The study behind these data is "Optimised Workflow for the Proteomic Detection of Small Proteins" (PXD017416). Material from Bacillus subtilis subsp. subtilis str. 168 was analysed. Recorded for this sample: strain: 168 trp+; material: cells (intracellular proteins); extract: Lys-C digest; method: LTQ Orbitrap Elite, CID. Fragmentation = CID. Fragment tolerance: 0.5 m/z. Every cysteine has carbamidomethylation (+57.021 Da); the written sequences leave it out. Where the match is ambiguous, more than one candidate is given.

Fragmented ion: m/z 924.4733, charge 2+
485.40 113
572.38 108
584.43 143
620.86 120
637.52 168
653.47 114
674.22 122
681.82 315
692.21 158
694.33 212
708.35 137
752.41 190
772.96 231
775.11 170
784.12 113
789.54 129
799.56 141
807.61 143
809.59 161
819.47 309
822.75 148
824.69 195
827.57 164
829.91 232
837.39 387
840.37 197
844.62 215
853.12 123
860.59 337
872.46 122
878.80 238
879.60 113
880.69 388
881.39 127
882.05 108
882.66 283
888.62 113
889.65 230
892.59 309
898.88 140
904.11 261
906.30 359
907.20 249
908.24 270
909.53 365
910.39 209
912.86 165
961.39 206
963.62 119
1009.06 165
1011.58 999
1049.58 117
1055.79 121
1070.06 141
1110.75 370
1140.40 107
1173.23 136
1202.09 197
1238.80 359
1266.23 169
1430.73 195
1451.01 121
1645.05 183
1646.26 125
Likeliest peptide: LADYFQVTTDYLLTGK
How sure: confident
Lower-ranked matches: none
Molecular formula: C86H130N18O27 | Monoisotopic mass: 1846.9353 Da | Precursor mass error: -1.7 ppm | Explained intensity: 24% | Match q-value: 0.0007 | Protein: HTH-type transcriptional regulator Xre (xre, P23789) | Residues: 47-62 | Taxon: Bacillus subtilis
Marked peaks: y9 1011.58; b7 837.39; y10 1110.75; y11 1238.80; b7-H2O 819.47; y6 694.33; b12 1430.73; y13++ 775.11; y7 809.59